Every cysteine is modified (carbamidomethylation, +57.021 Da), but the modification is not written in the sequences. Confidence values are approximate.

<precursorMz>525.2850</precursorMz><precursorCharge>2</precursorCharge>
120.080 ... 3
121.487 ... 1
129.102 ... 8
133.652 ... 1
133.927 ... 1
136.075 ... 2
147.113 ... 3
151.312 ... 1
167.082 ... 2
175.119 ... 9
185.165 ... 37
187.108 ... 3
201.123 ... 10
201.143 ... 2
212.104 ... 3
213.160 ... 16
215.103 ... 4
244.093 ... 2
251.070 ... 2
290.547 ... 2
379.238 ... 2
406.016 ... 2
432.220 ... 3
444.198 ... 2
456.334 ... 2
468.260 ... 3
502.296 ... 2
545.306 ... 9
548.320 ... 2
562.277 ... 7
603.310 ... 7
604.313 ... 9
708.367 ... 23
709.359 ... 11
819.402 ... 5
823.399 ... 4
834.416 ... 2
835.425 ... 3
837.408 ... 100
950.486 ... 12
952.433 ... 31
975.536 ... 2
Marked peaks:
| m/z | ion |
|---|---|
| 175.119 | y1 |
| 432.220 | y3 |
| 545.306 | y4 |
| 708.367 | y5 |
| 837.408 | y6 |
| 950.486 | y7 |
| 213.160 | b2 |
| 819.402 | y6-H2O |
| 185.165 | a2 |
| 136.075 | imm(Y) |
Plausible peptides:
#1 VIEYLQER, probability 0.99
PTMs: none
Formula: C47H76N12O15
Calculated monoisotopic mass: 1048.5553 Da
Share of listed intensity explained: 60%
Bond coverage: 6 of 7
Measured neutral mass: 1048.555 Da
Order not shown by the fragments: Q6-E7

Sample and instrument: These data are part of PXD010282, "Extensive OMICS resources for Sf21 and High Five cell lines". The study's record names Spodoptera frugiperda and Trichoplusia ni. Sample details: strain: High Five; material: cells; extract: tryptic peptides, high pH reversed-phase prefractionated; method: MaxQuant Andromeda peak list, HCD FTMS. Proteins were digested with trypsin. Charge deconvolution was applied to those fragments whose charge was readable.